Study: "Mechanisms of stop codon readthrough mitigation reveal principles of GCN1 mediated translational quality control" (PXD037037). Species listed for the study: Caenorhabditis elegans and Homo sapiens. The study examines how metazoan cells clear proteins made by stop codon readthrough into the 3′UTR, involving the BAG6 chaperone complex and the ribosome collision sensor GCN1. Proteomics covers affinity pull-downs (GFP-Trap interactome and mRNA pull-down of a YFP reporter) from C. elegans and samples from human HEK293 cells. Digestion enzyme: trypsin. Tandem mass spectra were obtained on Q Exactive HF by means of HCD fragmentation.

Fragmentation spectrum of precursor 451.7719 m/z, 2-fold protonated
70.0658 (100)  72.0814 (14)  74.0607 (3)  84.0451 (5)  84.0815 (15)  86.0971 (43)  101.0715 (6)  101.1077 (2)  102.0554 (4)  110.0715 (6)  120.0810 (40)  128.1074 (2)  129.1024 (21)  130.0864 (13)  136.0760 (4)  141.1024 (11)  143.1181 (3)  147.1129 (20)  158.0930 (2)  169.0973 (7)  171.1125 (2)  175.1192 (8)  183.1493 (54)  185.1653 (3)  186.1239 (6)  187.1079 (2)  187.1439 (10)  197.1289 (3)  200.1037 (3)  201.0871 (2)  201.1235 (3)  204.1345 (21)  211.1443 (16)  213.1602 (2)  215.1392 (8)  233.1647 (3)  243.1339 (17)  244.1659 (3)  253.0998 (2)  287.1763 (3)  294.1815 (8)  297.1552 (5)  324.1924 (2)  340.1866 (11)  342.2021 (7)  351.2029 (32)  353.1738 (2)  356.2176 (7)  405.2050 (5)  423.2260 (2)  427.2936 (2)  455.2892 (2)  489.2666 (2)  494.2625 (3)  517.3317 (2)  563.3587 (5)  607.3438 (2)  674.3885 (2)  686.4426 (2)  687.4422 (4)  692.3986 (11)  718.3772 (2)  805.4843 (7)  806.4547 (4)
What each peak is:
70.07	immonium P
72.08	immonium V
84.05	immonium E-H2O
84.08	immonium K-NH3
86.10	immonium L/I
101.11	immonium K
102.06	immonium E
120.08	immonium F
129.10	y(1)-H2O
130.09	y(1)-NH3
147.11	y(1)
183.15	a(2)
185.17	int. IV-CO
186.12	y(2)-H2O
187.11	y(2)-NH3
204.13	y(2)
211.14	b(2)
213.16	int. IV
215.14	int. LE-CO
243.13	int. LE
324.19	int. EIV-H2O
340.19	b(3)
342.20	int. EIV
351.20	y(3)
356.22	int. LEI
455.29	int. LEIV
563.36	y(5)
674.39	y(6)-H2O
692.40	y(6)
805.48	y(7)
Top hit: PLEIVFGK, 99%
Modified residues: none | Calculated mass: 901.5273 Da | Error: +2.2 ppm | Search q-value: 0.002 | Protein's organism: Caenorhabditis elegans